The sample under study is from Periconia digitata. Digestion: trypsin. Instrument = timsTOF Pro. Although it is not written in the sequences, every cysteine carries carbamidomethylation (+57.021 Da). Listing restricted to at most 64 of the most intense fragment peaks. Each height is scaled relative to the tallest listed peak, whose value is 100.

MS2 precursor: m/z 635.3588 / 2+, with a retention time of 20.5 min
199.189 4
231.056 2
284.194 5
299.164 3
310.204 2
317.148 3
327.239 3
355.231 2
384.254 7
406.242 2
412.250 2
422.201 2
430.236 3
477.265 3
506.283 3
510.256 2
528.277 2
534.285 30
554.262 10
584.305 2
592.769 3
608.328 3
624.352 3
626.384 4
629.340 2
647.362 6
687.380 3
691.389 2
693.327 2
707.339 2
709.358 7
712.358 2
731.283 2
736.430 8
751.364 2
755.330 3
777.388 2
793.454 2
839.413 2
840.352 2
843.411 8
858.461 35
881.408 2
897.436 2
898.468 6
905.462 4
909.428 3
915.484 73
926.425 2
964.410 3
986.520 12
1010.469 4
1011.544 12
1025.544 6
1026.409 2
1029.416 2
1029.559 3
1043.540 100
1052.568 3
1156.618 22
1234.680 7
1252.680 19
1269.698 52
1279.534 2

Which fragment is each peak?
y5 = 477.265, y6 +G = 534.285, y7 +I = 647.362, y9 +PN = 858.461, y10 +G = 915.484, y11 +A = 986.520, y12 +G = 1043.540, y13 +L = 1156.618, b3 +LLG = 284.194, b4 +A = 355.231, b5 +G = 412.250, b8 +PNI = 736.430, b9 +G = 793.454, b12 +AST = 1052.568, a4 = 327.239

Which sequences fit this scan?
* LLGAGPNIGASTAK (prob. 99%)

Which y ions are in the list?
y5, y6, y7, y9, y10, y11, y12 and y13.